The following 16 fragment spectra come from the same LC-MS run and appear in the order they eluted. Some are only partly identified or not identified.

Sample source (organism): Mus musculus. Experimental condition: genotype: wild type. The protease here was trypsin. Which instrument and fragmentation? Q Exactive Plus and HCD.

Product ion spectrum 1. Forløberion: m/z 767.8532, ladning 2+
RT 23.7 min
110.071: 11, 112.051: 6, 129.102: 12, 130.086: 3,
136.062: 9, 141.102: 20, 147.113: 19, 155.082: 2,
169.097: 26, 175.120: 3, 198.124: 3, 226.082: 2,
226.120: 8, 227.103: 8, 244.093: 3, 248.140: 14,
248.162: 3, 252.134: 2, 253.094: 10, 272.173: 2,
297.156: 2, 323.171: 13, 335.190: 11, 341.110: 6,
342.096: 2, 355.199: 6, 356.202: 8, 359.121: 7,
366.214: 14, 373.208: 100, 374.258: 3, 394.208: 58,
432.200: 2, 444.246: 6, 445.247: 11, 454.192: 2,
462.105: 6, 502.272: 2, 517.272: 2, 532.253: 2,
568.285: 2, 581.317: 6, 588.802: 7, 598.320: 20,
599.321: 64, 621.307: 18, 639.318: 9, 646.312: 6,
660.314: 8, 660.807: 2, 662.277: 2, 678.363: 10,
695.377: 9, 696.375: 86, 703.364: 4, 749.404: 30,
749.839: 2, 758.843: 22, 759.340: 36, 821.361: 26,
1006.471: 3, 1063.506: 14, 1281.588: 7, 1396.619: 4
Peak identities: 129.102 y1-H2O+, 130.086 y1-NH3+, 147.113 y1+, 226.082 b2-H2O+, 244.093 b2+, 248.162 y2+, 335.190 y3+, 341.110 b3-H2O+, 342.096 b3-NH3+, 359.121 b3+, 454.192 b4-H2O+, 532.253 y10++, 588.802 y11++, 646.312 y12++, 758.843 precursor-H2O++, 759.340 precursor-NH3++, 821.361 y8+, 1006.471 y9+, 1063.506 y10+
Candidate peptides:
* QDDLGK[+57.0215]GGNEESTK	0.65
* QDDLGKGGNEE[+57.0215]STK	0.05

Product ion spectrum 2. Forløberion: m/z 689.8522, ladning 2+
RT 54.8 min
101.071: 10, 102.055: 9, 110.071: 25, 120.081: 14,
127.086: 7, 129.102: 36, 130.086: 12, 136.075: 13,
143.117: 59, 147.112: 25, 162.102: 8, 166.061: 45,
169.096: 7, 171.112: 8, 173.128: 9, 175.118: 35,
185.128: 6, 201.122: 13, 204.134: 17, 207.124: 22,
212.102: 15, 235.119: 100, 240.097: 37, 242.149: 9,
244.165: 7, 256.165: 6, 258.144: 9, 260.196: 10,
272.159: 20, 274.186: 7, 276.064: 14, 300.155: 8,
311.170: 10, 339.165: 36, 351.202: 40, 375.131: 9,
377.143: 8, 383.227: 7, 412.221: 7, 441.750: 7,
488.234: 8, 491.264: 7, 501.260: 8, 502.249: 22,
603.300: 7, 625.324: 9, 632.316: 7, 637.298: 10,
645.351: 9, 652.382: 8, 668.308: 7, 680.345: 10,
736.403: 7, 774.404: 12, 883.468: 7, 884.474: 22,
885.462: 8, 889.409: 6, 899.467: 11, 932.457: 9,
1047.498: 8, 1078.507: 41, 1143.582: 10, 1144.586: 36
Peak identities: 102.055 imm(E), 110.071 imm(H), 129.102 y1-H2O+, 130.086 y1-NH3+, 136.075 imm(Y), 147.112 y1+, 207.124 a2+, 235.119 b2+, 258.144 y2-H2O+, 383.227 int PALT, 502.249 y4+, 603.300 y5+, 632.316 y11-H2O++, 884.474 y8+, 1144.586 y10+
Candidate peptides:
* PHPYPALTPEQ[+0.9840]K	0.80

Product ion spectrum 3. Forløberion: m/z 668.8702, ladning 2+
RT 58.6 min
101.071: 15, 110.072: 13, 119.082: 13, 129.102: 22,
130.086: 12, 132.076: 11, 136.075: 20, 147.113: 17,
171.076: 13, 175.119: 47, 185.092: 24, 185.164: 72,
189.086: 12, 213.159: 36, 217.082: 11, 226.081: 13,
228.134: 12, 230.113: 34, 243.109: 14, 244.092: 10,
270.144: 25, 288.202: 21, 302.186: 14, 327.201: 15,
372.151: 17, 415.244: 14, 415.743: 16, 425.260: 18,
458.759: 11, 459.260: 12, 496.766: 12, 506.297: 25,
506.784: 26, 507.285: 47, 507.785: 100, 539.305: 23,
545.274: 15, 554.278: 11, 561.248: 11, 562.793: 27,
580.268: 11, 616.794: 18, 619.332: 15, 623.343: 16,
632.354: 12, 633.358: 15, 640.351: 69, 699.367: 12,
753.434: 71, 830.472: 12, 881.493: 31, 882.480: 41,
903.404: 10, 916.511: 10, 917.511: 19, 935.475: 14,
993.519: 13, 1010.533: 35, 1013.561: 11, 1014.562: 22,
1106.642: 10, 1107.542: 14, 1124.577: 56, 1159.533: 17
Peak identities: 101.071 imm(Q), 110.072 imm(H), 175.119 y1+, 185.164 a2+, 213.159 b2+, 228.134 int LN, 243.109 int NQ, 288.202 y2+, 327.201 b3+, 372.151 int NQQ[+0.9840], 425.260 y3+, 496.766 y8-H2O++, 539.305 y4+, 554.278 y9-NH3++, 562.793 y9++, 619.332 y10++, 640.351 y5+, 753.434 y6+, 882.480 y7+, 1010.533 y8+, 1107.542 y9-NH3+, 1124.577 y9+
Candidate peptides:
* VLNQQ[+0.9840]LTNHIR	0.90
* VLNQ[+0.9840]QLTNHIR	0.10
Precursor mass error: -0.0 ppm | Explained intensity: 45%

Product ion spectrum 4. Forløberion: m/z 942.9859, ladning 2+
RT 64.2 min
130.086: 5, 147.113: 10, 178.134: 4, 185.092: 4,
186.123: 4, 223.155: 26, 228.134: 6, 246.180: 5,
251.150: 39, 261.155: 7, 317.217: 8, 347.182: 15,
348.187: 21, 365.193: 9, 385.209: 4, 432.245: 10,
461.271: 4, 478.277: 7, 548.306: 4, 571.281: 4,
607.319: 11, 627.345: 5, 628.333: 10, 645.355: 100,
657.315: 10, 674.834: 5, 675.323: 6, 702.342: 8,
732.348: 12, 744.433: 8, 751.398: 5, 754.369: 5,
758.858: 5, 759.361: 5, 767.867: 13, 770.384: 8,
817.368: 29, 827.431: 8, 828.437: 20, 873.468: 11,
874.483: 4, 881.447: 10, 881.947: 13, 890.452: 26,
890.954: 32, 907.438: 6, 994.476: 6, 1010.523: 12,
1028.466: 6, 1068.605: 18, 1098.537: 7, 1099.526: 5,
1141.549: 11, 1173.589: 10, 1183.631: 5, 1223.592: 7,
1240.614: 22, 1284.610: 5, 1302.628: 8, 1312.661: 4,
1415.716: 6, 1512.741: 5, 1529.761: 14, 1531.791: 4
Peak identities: 130.086 y1-NH3+, 147.113 y1+, 185.092 int PS, 228.134 int NL, 261.155 y2+, 348.187 y3+, 385.209 int PSIS, 461.271 y4+, 548.306 y5+, 571.281 b11++, 627.345 y6-H2O+, 628.333 y6-NH3+, 645.355 y6+, 702.342 b7+, 744.433 y7+, 817.368 b8+, 828.437 y15++, 1028.466 b10+, 1068.605 y10+, 1141.549 b11+, 1183.631 y11+, 1223.592 b12-NH3+, 1240.614 b12+, 1312.661 y12+
Candidate peptides:
* AASGTK[+57.0215]EDPNLVPSISNK	0.50
* [+57.0215]-AASGTKEDPNLVPSISNK	0.10
* AASGTKE[+57.0215]DPNLVPSISNK	0.05

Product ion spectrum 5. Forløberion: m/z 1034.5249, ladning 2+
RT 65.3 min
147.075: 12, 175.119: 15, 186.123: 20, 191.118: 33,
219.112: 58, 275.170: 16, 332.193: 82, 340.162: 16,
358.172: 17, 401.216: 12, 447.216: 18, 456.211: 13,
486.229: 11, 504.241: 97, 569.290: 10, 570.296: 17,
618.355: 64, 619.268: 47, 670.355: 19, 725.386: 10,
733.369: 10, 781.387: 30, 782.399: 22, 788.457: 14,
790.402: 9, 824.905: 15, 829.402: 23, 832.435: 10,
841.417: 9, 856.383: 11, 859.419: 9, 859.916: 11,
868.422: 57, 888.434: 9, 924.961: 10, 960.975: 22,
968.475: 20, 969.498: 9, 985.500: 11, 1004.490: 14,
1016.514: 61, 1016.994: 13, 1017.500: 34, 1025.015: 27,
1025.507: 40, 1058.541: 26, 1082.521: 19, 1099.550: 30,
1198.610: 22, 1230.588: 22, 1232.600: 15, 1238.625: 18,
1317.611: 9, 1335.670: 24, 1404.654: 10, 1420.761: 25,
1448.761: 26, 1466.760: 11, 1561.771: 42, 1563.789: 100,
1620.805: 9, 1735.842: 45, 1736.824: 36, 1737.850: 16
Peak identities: no assignments
Candidate peptides: not identified

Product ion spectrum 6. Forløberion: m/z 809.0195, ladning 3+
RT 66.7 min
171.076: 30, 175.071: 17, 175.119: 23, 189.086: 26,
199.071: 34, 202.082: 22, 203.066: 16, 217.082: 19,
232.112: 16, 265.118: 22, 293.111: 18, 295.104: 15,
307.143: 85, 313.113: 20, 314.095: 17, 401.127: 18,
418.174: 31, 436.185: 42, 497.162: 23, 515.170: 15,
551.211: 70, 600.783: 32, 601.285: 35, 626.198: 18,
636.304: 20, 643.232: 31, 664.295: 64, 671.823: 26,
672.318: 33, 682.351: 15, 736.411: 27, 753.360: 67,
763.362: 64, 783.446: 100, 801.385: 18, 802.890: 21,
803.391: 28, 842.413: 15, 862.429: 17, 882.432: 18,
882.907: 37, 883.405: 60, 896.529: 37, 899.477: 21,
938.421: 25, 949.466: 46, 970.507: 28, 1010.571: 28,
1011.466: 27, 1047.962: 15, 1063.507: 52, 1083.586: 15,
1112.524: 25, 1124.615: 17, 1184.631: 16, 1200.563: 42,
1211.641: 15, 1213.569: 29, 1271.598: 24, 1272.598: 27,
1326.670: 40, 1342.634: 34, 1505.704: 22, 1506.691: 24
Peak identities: 175.071 int SN[+0.9840]-CO, 189.086 a2+, 199.071 b2-H2O+, 202.082 int SN, 203.066 int SN[+0.9840], 217.082 b2+, 307.143 y2+, 313.113 b3-H2O+, 314.095 b3-NH3+, 401.127 b4-NH3+, 418.174 y3-H2O+, 436.185 y3+, 515.170 b5-H2O+, 551.211 y4+, 600.783 y10++, 601.285 y10++ isotope, 636.304 y11++, 643.232 b6-H2O+, 664.295 y5+, 671.823 y12++, 753.360 y13++, 763.362 y6+, 802.890 y14++, 803.391 y14++ isotope, 862.429 y7+, 882.907 y15++, 883.405 y15++ isotope, 938.421 y16-NH3++, 949.466 y8+, 1047.962 y18++, 1063.507 y9+, 1200.563 y10+, 1271.598 y11+, 1272.598 y11+ isotope, 1342.634 y12+, 1505.704 y13+
Candidate peptides:
* ESNSN[+0.9840]QC[+57.0215]VYAAHNSVVIDEC[+57.0215]K	0.65
* ESNSNQ[+0.9840]C[+57.0215]VYAAHNSVVIDEC[+57.0215]K	0.20
* ESN[+0.9840]SNQC[+57.0215]VYAAHNSVVIDEC[+57.0215]K	0.10

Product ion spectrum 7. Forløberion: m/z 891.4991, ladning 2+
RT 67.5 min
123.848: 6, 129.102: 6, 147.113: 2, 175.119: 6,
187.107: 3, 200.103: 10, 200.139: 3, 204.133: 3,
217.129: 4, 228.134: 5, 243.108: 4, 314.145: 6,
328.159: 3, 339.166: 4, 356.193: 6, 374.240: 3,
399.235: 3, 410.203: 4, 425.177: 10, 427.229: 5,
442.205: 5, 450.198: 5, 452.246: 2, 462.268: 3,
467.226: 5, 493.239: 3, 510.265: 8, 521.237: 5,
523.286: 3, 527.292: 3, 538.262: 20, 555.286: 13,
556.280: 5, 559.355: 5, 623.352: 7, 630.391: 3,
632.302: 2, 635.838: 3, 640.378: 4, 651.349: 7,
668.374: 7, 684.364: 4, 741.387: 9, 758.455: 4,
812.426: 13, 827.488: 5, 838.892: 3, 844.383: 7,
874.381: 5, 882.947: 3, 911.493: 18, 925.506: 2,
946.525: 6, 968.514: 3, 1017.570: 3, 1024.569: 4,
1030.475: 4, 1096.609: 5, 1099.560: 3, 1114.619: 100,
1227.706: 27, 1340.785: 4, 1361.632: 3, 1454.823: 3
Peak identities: 129.102 y1-H2O+, 147.113 y1+, 187.107 y2-NH3+, 200.103 b3+, 200.139 int NI-CO, 204.133 y2+, 228.134 int NI, 243.108 int QN, 314.145 int AQN, 328.159 b4+, 356.193 int QNI, 374.240 y4+, 399.235 int AAK[+57.0215]A, 425.177 b5-NH3+, 427.229 int AQNI, 442.205 b5+, 527.292 a6+, 538.262 b6-NH3+, 555.286 b6+, 559.355 y5+, 630.391 y6+, 640.378 a7+, 651.349 b7-NH3+, 668.374 b7+, 758.455 y8+, 946.525 y10+, 1017.570 y11+, 1096.609 y12-H2O+, 1114.619 y12+, 1227.706 y13+, 1340.785 y14+, 1454.823 y15+
Candidate peptides:
* GAAQNIIPASTGAAK[+57.0215]AVGK	0.90
Precursor mass error: +2.3 ppm | Explained intensity: 65%

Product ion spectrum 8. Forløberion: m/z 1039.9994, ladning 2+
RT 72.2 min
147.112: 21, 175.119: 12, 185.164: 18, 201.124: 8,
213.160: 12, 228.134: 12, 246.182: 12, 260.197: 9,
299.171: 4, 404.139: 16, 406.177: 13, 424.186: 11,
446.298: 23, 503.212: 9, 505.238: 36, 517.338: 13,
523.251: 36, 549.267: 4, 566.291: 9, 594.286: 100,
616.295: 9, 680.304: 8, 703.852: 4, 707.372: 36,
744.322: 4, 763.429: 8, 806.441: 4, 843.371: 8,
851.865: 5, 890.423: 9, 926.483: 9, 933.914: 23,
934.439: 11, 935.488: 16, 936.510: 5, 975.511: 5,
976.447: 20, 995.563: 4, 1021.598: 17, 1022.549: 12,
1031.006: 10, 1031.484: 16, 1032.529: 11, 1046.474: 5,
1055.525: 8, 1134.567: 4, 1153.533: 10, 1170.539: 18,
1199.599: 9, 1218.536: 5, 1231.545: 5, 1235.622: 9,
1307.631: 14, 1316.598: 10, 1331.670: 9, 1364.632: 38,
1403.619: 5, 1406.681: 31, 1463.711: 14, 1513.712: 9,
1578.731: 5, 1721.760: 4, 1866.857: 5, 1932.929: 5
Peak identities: 147.112 y1+, 185.164 a2+, 213.160 b2+, 246.182 y2+, 404.139 int SSND, 446.298 y4+, 616.295 b6+, 744.322 b14-NH3++, 763.429 y7+, 851.865 b16-H2O++, 890.423 y16++, 926.483 y8+, 933.914 y17++, 1031.006 precursor-H2O++, 1031.484 precursor-NH3++, 1055.525 y9+, 1153.533 b11+, 1170.539 y10+, 1307.631 y11+, 1316.598 b12+, 1364.632 y12+, 1403.619 b13+, 1463.711 y13+, 1578.731 y14+, 1866.857 y17+
Candidate peptides:
* IVSSNDVGHDEYSTQ[+0.9840]SLVK	0.98
Precursor mass error: +1.9 ppm | Explained intensity: 38% | Species: Mus musculus

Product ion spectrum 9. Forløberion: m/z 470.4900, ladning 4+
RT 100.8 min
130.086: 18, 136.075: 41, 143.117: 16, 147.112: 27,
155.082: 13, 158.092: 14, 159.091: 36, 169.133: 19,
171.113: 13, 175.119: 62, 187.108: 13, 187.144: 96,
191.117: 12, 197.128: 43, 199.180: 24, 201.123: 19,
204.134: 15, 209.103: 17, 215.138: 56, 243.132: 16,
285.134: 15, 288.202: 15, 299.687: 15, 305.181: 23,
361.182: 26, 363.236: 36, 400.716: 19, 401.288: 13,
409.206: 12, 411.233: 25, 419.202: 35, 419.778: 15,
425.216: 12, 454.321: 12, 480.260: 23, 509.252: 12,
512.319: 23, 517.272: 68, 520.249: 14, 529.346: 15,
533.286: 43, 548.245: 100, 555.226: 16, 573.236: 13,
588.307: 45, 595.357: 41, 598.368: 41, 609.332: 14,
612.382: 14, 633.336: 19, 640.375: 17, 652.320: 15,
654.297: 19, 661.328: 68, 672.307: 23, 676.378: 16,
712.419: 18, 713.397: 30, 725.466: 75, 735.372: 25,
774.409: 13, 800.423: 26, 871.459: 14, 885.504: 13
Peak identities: 158.092 y1-NH3+, 175.119 y1+, 419.202 b3+, 520.249 a4+, 533.286 y4+, 548.245 b4+, 633.336 a5+, 661.328 b5+, 774.409 b6+
Candidate peptides:
* RFDEILEASDGIM[+57.0215]VAR	0.40

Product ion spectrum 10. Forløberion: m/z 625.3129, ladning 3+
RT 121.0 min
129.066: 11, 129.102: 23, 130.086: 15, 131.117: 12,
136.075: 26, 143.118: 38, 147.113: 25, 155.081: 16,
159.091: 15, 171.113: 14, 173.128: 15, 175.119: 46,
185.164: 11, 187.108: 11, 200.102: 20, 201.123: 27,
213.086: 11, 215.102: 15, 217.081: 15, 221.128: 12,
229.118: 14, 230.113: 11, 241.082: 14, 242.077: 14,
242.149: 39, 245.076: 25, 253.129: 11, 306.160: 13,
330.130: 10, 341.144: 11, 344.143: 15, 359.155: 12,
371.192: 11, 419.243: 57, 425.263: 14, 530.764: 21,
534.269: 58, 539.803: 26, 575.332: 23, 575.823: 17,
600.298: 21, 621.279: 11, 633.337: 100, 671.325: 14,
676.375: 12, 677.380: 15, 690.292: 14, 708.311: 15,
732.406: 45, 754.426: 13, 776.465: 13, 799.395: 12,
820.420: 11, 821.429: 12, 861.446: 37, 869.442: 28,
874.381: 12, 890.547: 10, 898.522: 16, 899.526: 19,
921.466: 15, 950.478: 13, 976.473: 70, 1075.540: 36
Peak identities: 175.119 y1+, 187.108 int VD-CO, 200.102 int QA, 201.123 int EV-CO, 215.102 int VD, 217.081 int DE-CO, 229.118 int EV, 230.113 int TQ, 242.149 b2+, 245.076 int DE, 306.160 y2+, 341.144 int QQ[+0.9840]T-H2O, 344.143 int VDE, 359.155 int QQ[+0.9840]T, 371.192 b3+, 419.243 y3+, 534.269 y4+, 600.298 b5+, 633.337 y5+, 732.406 y6+, 799.395 b7+, 861.446 y7+, 976.473 y8+, 1075.540 y9+
Candidate peptides:
* LQQ[+0.9840]TQAQVDEVVDIMR	0.90
Precursor mass error: -4.4 ppm | Explained intensity: 53% | Species: Mus musculus

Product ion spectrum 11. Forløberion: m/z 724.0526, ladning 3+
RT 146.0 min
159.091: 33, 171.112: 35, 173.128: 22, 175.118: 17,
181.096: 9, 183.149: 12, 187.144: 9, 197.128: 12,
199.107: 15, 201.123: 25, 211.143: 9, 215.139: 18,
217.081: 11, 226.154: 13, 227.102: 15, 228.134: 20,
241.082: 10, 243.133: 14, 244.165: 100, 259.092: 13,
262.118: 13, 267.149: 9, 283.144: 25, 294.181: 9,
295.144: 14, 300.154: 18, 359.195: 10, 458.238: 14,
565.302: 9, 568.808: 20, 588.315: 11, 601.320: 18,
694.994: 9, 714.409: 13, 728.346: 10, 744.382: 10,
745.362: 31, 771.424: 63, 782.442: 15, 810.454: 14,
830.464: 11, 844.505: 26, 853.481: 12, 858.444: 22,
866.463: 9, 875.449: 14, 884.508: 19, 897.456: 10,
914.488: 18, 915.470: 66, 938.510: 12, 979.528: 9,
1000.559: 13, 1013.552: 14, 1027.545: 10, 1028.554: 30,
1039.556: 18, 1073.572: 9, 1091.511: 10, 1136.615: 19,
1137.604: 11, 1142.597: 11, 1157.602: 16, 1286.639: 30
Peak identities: 171.112 int LG, 226.154 y2-H2O+, 241.082 int EE-H2O, 243.133 b4-NH3++, 244.165 y2+, 259.092 int EE, 300.154 int GLE, 359.195 y3+, 458.238 b8++, 601.320 y5+, 714.409 y6+, 728.346 b6-NH3+, 745.362 b6+, 771.424 y7+, 858.444 b7+, 884.508 y8+, 897.456 b8-H2O+, 915.470 b8+, 1000.559 a9+, 1013.552 y9+, 1028.554 b9+, 1142.597 y10+, 1157.602 b10+, 1286.639 b11+
Candidate peptides:
* RPFTQN[+0.9840]LGLEELGIELDPK	0.60
* RPFTQ[+0.9840]NLGLEELGIELDPK	0.35
Species: Mus musculus

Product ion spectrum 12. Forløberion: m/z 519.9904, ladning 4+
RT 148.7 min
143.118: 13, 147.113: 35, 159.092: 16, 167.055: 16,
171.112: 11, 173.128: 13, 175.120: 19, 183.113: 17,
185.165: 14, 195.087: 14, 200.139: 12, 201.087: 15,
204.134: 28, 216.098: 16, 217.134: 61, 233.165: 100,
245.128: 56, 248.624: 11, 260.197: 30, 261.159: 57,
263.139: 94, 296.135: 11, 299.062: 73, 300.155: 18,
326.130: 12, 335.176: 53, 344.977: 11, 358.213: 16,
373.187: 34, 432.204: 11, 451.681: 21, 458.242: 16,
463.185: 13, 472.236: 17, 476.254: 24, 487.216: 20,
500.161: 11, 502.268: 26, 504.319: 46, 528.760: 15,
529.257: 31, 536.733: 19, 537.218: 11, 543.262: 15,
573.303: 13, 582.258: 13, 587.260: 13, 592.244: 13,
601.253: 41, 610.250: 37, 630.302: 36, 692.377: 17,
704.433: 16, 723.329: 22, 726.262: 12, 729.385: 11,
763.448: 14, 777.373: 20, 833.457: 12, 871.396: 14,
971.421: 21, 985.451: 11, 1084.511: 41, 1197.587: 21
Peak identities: 147.113 y1+, 204.134 y2+, 335.176 y3+, 692.377 y6+, 871.396 b14++
Candidate peptides:
* MIFNQM[+15.9949]SVEQC[+57.0215]KTQMGK with an M+1 precursor	0.20
* VAETANEEEVKKM[+15.9949]C[+57.0215]MYK with an M+1 precursor	0.15
* VAETAN[+0.9840]EEEVKKM[+15.9949]C[+57.0215]MYK	0.05

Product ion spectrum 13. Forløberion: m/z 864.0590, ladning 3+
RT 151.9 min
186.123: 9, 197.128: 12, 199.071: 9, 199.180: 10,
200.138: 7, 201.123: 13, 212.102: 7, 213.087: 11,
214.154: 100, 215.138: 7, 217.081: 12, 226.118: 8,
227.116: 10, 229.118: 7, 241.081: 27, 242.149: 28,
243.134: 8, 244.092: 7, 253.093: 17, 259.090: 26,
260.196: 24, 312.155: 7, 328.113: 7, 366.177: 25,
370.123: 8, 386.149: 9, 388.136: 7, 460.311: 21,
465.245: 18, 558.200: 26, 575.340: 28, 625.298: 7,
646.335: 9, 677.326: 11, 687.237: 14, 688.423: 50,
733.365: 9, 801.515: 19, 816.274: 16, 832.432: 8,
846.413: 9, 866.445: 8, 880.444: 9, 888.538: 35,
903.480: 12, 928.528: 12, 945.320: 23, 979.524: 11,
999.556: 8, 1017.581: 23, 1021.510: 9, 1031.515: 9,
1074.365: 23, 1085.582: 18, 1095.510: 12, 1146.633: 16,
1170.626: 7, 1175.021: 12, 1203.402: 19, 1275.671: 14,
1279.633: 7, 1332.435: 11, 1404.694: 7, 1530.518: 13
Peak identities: 214.154 a2+, 226.118 int PAG, 242.149 b2+, 260.196 y2+, 370.123 int EEE-H2O, 386.149 int PAGC[+57.0215], 388.136 int EEE, 460.311 y4+, 558.200 int PAGC[+57.0215]GD, 575.340 y5+, 688.423 y6+, 801.515 y7+, 888.538 y8+, 999.556 y9-H2O+, 1017.581 y9+, 1146.633 y10+, 1175.021 y21++, 1275.671 y11+, 1404.694 y12+
Candidate peptides:
* [+57.0215]-AIPAGC[+57.0215]GDEEEEEEESILDTVLK	0.70

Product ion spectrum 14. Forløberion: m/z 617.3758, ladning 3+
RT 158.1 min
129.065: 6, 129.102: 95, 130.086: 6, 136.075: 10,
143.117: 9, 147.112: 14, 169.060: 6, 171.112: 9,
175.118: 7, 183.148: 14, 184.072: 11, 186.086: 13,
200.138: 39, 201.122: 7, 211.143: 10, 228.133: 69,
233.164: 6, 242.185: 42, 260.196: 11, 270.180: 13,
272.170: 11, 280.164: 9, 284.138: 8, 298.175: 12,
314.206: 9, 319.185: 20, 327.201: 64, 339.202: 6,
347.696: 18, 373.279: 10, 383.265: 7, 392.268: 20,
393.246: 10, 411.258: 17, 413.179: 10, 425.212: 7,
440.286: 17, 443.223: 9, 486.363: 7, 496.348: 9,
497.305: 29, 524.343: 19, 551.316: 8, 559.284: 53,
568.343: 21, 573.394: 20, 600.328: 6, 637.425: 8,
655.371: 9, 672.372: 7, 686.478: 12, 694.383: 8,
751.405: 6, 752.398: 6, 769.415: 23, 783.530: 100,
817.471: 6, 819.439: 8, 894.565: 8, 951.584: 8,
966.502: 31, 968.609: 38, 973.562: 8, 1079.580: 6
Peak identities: 129.065 int GA, 129.102 a1+, 130.086 y1-NH3+, 143.117 int AV-CO, 147.112 y1+, 171.112 int AV, 183.148 int PL-CO, 186.086 int GQ, 200.138 a2+, 201.122 int LS, 211.143 int PL, 228.133 b2+, 242.185 y2-H2O+, 260.196 y2+, 270.180 int VLG, 280.164 int PLS-H2O, 298.175 int PLS, 314.206 int LSL, 327.201 b3+, 339.202 int QPL, 373.279 y3+, 383.265 y7-H2O++, 392.268 y7++, 411.258 int PLSL, 440.286 b4+, 486.363 y4+, 497.305 b5+, 524.343 int PLSLL, 568.343 b6+, 573.394 y5+, 637.425 int PLSLLL, 655.371 b7+, 686.478 y6+, 694.383 b8-H2O+, 751.405 b9-H2O+, 769.415 b9+, 783.530 y7+, 894.565 y8-NH3+, 951.584 y9-NH3+, 968.609 y9+
Candidate peptides:
* [+57.0215]-VAVLGASGGIGQPLSLLLK	0.75

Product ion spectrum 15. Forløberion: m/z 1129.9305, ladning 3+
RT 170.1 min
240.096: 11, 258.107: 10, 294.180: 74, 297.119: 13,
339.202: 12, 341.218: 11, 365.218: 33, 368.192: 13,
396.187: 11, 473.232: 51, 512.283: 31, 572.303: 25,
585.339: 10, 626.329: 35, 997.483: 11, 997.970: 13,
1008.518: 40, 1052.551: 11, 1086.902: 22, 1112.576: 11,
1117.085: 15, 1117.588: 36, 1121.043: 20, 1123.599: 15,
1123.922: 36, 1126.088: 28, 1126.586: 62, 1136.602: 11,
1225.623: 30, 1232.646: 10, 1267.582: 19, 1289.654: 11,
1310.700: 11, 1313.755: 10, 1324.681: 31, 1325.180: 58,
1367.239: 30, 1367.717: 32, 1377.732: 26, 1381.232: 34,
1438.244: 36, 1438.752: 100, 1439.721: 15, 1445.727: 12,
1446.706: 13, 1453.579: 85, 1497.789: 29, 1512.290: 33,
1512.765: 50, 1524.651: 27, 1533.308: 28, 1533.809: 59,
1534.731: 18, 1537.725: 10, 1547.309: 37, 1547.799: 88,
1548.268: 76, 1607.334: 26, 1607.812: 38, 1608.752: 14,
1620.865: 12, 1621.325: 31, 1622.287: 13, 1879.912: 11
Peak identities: 240.096 b2-H2O+, 258.107 b2+, 294.180 y2+, 297.119 b3-H2O+, 365.218 y3+, 396.187 b4-H2O+, 512.283 y4+, 626.329 y5+, 1086.902 y28+++, 1117.588 b19-H2O++, 1123.922 precursor-H2O+++, 1126.586 b19++, 1136.602 y10+, 1225.623 b21++, 1289.654 b22++, 1325.180 b23++, 1438.752 b25++, 1512.290 b26++, 1547.799 b27++, 1620.865 y28-H2O++, 1621.325 b28++
Candidate peptides:
* EQGVLSFWRGNLAN[+0.9840]VIRYFPTQALNFAFK	0.30
* EQGVLSFWRGNLANVIRYFPTQALNFAFK with an M+1 precursor	0.25
* EQGVLSFWRGN[+0.9840]LANVIRYFPTQALNFAFK	0.15

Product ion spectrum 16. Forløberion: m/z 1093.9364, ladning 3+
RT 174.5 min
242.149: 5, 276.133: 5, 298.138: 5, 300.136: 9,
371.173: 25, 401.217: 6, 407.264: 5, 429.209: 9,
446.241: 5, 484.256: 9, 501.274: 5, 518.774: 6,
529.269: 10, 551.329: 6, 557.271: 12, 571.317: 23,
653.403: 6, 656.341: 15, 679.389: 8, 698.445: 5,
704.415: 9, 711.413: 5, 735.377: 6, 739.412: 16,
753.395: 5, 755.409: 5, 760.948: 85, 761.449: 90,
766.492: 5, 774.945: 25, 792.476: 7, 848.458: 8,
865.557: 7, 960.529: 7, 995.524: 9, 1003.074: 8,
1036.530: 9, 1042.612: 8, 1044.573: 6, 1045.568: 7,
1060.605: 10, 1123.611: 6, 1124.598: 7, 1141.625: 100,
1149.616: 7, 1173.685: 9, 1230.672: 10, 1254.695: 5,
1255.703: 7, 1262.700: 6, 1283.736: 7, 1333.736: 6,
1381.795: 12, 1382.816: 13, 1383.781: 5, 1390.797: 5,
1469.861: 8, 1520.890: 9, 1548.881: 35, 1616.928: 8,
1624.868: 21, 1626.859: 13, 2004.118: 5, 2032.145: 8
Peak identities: no assignments
Candidate peptides: no peptide assigned